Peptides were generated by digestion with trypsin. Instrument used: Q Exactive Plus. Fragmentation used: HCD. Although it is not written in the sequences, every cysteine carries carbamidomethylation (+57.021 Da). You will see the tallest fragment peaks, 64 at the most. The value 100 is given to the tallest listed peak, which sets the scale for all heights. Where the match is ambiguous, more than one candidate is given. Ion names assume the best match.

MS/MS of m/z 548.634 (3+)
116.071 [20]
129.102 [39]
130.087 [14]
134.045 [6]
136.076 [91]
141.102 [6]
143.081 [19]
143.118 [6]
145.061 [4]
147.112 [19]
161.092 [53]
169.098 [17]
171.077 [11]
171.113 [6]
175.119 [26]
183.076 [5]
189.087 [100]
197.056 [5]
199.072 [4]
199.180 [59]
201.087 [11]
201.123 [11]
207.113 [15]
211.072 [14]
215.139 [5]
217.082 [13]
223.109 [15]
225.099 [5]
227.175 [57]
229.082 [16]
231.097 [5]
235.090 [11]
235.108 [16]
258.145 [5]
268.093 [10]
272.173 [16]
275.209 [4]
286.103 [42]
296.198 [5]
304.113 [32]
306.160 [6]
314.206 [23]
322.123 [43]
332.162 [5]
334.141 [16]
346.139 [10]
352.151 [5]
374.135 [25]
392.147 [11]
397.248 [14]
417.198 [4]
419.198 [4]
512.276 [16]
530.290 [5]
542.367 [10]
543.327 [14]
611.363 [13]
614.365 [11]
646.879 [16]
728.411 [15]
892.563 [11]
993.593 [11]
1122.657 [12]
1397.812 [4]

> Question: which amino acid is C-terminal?
Lysine [K].

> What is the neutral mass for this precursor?
1642.880 Da, from (m/z − 1.00728) × 3.

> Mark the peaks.
y1 at 147.112, y2 at 275.209, y5 at 542.367, y8 at 892.563, y9 at 993.593, y10 at 1122.657, y11^2 at 611.363, y12^2 at 646.879, y13^2 at 728.411, b2 at 189.087, b3 at 352.151, y1-H2O at 129.102, y1-NH3 at 130.087, b2-H2O at 171.077, b3-H2O at 334.141, a2 at 161.092, immonium Y at 136.076

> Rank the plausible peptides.
TSYAVETGHRPGLKK
Assignment confidence: 99%
Other possibilities: n/a